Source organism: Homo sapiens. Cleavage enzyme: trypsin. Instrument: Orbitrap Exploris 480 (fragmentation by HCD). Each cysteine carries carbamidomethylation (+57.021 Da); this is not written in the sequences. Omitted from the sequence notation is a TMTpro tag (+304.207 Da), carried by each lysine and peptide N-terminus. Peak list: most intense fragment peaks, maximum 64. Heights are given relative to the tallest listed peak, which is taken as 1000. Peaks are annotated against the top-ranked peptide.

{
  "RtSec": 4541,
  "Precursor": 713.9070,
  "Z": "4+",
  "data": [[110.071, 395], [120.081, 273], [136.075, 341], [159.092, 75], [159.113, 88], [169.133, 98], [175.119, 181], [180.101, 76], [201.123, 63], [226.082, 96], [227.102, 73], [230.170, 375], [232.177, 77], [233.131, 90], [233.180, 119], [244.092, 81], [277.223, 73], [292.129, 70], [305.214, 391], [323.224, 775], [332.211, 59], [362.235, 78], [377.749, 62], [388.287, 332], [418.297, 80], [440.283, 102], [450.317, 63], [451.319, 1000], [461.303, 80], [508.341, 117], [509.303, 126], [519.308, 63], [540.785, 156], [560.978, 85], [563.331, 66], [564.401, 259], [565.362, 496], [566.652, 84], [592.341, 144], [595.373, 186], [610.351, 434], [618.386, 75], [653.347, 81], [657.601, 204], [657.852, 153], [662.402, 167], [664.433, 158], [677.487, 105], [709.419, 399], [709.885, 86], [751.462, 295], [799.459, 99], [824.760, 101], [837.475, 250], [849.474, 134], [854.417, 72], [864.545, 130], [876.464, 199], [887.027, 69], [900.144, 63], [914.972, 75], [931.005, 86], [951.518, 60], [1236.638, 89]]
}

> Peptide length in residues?
17 residues long.

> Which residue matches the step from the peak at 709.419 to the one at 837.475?
Gap 128.056: glutamine (Q), residue mass 128.059.

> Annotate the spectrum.
451.319  y_1
565.362  y_2
610.351  b_3
709.419  b_4
305.214  tag ion
136.075  Y immonium
751.462  y_4
120.081  F immonium
837.475  b_5
664.433  y_3
592.341  b_3-H2O
849.474  b_10(2+)
864.545  y_5
509.303  b_2
226.082  int. NE-H2O
931.005  b_11(2+)
244.092  int. NE
362.235  b_1
618.386  int. ANK
292.129  int. YQ
887.027  y_10(2+)
201.123  int. TV
951.518  b_6

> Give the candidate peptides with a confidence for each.
GFTVQNEANKYQISVNK
Confidence: 99%

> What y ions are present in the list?
y1, y2, y3, y4, y5 and y10.